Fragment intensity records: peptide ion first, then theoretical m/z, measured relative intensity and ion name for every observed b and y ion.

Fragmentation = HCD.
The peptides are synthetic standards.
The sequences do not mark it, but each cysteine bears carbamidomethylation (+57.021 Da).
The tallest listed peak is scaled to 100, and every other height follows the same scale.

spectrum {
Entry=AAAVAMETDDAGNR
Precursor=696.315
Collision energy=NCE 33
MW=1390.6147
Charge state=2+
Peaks
143.081  32 (b2+), 175.119  7 (y1+), 214.119  100 (b3+),
289.162  2 (y2+), 313.187  35 (b4+), 346.183  8 (y3+),
384.224  15 (b5+), 417.220  40 (y4+), 439.186  1 (y8++),
504.706  2 (y9++), 515.265  3 (b6+), 532.247  25 (y5+),
540.225  1 (y10++), 589.759  1 (y11++), 644.307  1 (b7+),
647.274  14 (y6+), 748.322  41 (y7+), 877.365  50 (y8+),
1008.405  68 (y9+), 1079.442  100 (y10+), 1178.511  11 (y11+),
1249.548  4 (y12+)
}

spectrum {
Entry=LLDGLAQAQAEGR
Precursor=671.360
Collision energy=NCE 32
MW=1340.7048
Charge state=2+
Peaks
175.119  4 (y1+), 227.175  19 (b2+), 232.140  17 (y2+),
342.202  9 (b3+), 361.183  6 (y3+), 380.191  1 (y7++),
399.224  20 (b4+), 415.709  1 (y8++), 432.220  15 (y4+),
472.251  1 (y9++), 512.308  3 (b5+), 560.279  18 (y5+),
583.345  3 (b6+), 614.818  1 (y12++), 631.316  45 (y6+),
711.404  1 (b7+), 759.374  50 (y7+), 782.441  1 (b8+),
830.411  100 (y8+), 910.499  1 (b9+), 943.496  11 (y9+),
1000.517  32 (y10+), 1115.544  64 (y11+), 1228.628  5 (y12+)
}

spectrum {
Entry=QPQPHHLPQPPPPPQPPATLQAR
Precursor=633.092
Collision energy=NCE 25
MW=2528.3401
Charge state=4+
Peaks
226.119  5 (b2+), 378.722  4 (y7++), 387.537  14 (b10+++),
419.888  32 (b11+++), 427.248  100 (y8++), 452.239  20 (b12+++),
484.590  4 (b13+++), 532.275  6 (b9++), 629.328  5 (b11++),
677.854  6 (b12++), 726.381  13 (b13++), 756.436  21 (y7+),
838.936  19 (b15++), 853.489  69 (y8+)
}

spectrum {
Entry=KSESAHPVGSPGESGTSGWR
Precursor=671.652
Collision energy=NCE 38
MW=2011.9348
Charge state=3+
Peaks
175.119  21 (y1+), 216.134  3 (b2+), 320.656  22 (b6++),
345.177  3 (b3+), 361.198  3 (y2+), 369.182  8 (b7++),
418.220  13 (y3+), 418.717  6 (b8++), 447.227  5 (b9++),
490.743  3 (b10++), 503.246  14 (b5+), 505.252  26 (y4+),
517.239  26 (y10++), 560.755  2 (y11++), 567.781  2 (b12++),
606.299  15 (y5+), 640.305  100 (b6+), 663.321  43 (y6+),
687.326  5 (y14++), 737.358  3 (b7+), 750.353  89 (y7+),
836.426  7 (b8+), 879.396  27 (y8+), 893.448  3 (b9+),
899.411  3 (y18++), 936.417  67 (y9+), 942.927  7 (y19++),
980.480  16 (b10+), 1033.470  88 (y10+), 1120.502  11 (y11+),
1177.523  69 (y12+), 1276.592  13 (y13+), 1373.644  40 (y14+)
}

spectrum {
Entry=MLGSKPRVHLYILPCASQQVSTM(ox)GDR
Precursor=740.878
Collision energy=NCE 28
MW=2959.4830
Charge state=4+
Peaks
175.119  9 (y1+), 245.132  4 (b2+), 341.645  3 (y6++),
347.167  7 (y3+), 465.936  2 (b12+++), 494.203  7 (y4+),
503.631  2 (b13+++), 503.784  2 (b9++), 535.981  2 (b14+++),
560.326  2 (b10++), 562.754  2 (y10++), 595.250  11 (y5+),
613.004  2 (b16+++), 641.858  16 (b11++), 642.015  5 (b17+++),
682.282  72 (y6+), 684.701  6 (b18+++), 698.400  52 (b12++),
726.814  4 (y13++), 727.387  10 (b19+++), 754.942  100 (b13++),
760.410  5 (b20+++), 781.351  42 (y7+), 783.356  4 (y14++),
803.469  4 (b14++), 909.409  29 (y8+), 919.002  20 (b16++),
962.518  13 (b17++), 1026.548  11 (b18++), 1037.468  7 (y9+),
1090.577  7 (b19++), 1124.500  6 (y10+), 1395.793  3 (b12+),
1508.877  11 (b13+)
}

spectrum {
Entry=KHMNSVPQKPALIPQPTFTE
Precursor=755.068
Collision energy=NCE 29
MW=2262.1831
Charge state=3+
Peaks
148.060  31 (y1+), 199.104  14 (b3++), 249.108  71 (y2+),
266.161  11 (b2+), 396.177  17 (y3+), 397.202  9 (b3+),
511.245  6 (b4+), 525.779  3 (b9++), 594.277  69 (y5+),
598.277  6 (b5+), 609.824  3 (b11++), 666.366  16 (b12++),
697.345  100 (b6+), 722.908  85 (b13++), 771.435  11 (b14++),
794.398  4 (b7+), 819.388  22 (y7+), 835.464  80 (b15++),
883.990  3 (b16++), 922.456  17 (b8+), 932.472  5 (y8+),
934.514  13 (b17++), 1008.048  11 (b18++), 1050.551  12 (b9+),
1444.809  8 (b13+)
}

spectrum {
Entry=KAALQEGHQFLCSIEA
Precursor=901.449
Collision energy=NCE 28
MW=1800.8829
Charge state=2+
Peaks
200.139  6 (b2+), 219.098  11 (y2+), 271.176  8 (b3+),
332.182  7 (y3+), 384.261  13 (b4+), 418.225  2 (b8++),
419.214  4 (y4+), 482.254  31 (b9++), 512.319  6 (b5+),
555.788  58 (b10++), 579.244  14 (y5+), 612.330  68 (b11++),
641.362  12 (b6+), 692.346  77 (b12++), 698.383  6 (b7+),
735.862  100 (b13++), 792.404  61 (b14++), 835.442  24 (b8+),
839.397  6 (y7+), 856.925  86 (b15++), 963.501  25 (b9+),
967.455  3 (y8+), 1104.514  2 (y9+), 1110.569  21 (b10+),
1161.536  4 (y10+), 1223.653  34 (b11+), 1290.578  2 (y11+),
1383.684  6 (b12+), 1470.716  2 (b13+)
}

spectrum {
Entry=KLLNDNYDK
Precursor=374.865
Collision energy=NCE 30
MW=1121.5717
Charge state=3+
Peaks
147.113  100 (y1+), 213.105  3 (y3++), 242.186  40 (b2+),
262.140  90 (y2+), 355.270  43 (b3+), 425.203  81 (y3+),
469.313  5 (b4+), 539.246  11 (y4+), 584.340  24 (b5+)
}

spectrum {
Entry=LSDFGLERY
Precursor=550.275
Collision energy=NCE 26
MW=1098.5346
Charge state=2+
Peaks
182.081  5 (y1+), 201.123  38 (b2+), 316.150  29 (b3+),
338.182  7 (y2+), 392.703  4 (y6++), 450.217  2 (y7++),
459.738  3 (b8++), 463.219  5 (b4+), 467.225  18 (y3+),
493.733  1 (y8++), 520.240  4 (b5+), 580.309  16 (y4+),
633.324  3 (b6+), 637.330  82 (y5+), 784.399  55 (y6+),
899.426  100 (y7+), 918.468  4 (b8+), 986.458  83 (y8+)
}